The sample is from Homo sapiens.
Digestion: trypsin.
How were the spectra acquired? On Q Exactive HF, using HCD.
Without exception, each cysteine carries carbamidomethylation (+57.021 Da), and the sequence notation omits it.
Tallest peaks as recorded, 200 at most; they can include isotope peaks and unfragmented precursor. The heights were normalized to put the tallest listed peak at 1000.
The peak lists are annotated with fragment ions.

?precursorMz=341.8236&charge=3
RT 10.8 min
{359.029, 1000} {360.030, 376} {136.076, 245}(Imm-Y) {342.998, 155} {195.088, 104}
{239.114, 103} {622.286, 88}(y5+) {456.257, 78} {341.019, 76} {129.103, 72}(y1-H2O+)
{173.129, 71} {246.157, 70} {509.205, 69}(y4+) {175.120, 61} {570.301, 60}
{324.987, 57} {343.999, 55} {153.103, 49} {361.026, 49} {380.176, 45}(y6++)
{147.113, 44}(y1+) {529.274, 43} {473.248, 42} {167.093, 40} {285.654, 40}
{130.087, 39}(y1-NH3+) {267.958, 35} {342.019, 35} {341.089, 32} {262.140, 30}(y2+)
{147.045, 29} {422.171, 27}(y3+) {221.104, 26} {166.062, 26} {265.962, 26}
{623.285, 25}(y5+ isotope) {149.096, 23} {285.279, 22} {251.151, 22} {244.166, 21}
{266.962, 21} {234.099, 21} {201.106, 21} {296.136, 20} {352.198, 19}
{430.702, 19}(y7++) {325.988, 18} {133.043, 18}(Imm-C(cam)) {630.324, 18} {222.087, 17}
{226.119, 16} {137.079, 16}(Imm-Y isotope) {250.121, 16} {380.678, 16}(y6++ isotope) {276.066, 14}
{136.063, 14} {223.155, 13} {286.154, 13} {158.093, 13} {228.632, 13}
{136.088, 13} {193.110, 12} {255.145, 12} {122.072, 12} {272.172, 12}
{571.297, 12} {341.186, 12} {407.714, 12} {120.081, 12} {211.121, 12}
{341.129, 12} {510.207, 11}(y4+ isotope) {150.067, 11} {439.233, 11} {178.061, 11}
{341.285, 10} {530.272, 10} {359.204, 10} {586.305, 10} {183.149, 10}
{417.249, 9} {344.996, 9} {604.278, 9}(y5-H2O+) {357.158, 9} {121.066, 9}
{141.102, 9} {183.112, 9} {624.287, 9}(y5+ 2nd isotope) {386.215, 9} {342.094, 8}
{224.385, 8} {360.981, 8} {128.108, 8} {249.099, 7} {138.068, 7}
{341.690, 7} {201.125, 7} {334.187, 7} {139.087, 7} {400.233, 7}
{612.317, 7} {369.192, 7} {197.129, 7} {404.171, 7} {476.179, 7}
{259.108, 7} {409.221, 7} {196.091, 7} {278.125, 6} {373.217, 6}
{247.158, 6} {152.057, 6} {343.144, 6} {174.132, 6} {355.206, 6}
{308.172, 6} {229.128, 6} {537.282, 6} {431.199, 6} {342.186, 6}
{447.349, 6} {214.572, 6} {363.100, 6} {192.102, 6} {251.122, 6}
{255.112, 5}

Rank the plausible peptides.
YTHLSCDK
Confidence: secure
Competing matches: none found

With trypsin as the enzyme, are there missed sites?
The peptide contains none.

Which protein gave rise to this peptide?
Complement factor I (CFI, P05156), residues 38 to 45.

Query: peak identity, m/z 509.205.
That peak, m/z 509.205, is y4+: the last 4 residues (SCDK), charge 1+.

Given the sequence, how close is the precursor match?
Error -0.2 ppm vs. calculated m/z 341.8237.